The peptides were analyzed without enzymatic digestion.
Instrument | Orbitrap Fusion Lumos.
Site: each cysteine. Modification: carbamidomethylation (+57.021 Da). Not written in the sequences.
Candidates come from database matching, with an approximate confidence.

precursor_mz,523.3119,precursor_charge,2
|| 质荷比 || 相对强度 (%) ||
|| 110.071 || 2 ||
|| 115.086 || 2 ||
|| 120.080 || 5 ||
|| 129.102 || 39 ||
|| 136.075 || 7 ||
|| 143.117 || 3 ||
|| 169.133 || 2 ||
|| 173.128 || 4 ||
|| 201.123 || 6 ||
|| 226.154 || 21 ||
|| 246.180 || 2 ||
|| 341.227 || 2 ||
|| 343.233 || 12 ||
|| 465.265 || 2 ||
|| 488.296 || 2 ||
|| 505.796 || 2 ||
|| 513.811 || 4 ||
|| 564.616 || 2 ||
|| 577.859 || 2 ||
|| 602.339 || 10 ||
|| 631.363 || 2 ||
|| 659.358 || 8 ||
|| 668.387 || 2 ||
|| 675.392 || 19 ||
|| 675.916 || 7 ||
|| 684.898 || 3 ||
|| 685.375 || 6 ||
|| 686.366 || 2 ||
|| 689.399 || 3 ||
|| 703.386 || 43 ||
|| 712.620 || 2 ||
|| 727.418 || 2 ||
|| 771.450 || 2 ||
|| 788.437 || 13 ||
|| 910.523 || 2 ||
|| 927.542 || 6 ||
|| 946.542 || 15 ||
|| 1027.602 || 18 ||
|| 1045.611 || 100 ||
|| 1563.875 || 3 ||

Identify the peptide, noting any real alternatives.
{"RLAFNTPKV": "99%"}

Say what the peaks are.
| m/z | ion |
|---|---|
| 120.080 | imm(F) |
| 246.180 | y2 |
| 341.227 | b3 |
| 343.233 | y3 |
| 488.296 | b4 |
| 602.339 | b5 |
| 675.392 | a6 |
| 685.375 | b6-H2O |
| 686.366 | b6-NH3 |
| 703.386 | b6 |
| 910.523 | b8-H2O |
| 1045.611 | prec |